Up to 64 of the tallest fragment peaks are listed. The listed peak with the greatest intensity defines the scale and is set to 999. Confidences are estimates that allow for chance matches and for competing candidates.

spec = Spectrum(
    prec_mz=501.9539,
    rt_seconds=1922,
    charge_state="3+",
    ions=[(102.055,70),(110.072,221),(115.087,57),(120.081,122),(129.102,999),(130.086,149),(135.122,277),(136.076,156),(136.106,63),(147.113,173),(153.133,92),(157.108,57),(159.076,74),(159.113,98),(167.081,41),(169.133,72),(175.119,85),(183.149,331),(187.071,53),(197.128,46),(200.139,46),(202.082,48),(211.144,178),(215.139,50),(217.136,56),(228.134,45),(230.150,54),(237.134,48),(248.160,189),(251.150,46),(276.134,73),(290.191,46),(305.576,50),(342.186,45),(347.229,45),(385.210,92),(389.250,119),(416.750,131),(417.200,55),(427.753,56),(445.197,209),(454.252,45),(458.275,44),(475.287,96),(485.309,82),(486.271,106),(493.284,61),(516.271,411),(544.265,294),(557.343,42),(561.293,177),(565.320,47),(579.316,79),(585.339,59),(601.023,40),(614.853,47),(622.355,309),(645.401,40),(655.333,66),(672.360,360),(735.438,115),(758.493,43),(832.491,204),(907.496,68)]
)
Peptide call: RGQCVKPLFGAVTK (99%)
Backbone bonds with an ion: 10 of 13 | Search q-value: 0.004 | Taxon: Mus musculus | Observed mass: 1502.840 Da | Order not shown by the fragments: R1-Q3, G10-A11
Peak labels: 147.113 (y1+), 248.160 (y2+), 347.229 (y3+), 475.287 (y5+), 622.355 (y6+), 735.438 (y7+), 832.491 (y8+), 416.750 (y8++), 342.186 (b3+), 445.197 (b4+), 544.265 (b5+), 672.360 (b6+), 385.210 (b7++), 579.316 (b11++), 129.102 (y1-H2O+), 130.086 (y1-NH3+), 230.150 (y2-H2O+), 655.333 (b6-NH3+), 417.200 (a4+), 516.271 (a5+), 228.134 (GAV internal), 276.134 (FGA internal), 486.271 (PLFGA internal), 585.339 (PLFGAV internal), 120.081 (immonium F)

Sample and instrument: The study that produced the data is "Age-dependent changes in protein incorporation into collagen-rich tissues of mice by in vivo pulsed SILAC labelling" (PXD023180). Derived from Mus musculus. Sample details: treatment: pulsed SILAC heavy lysine diet. The sample was digested using trypsin. Peptides were fragmented with HCD.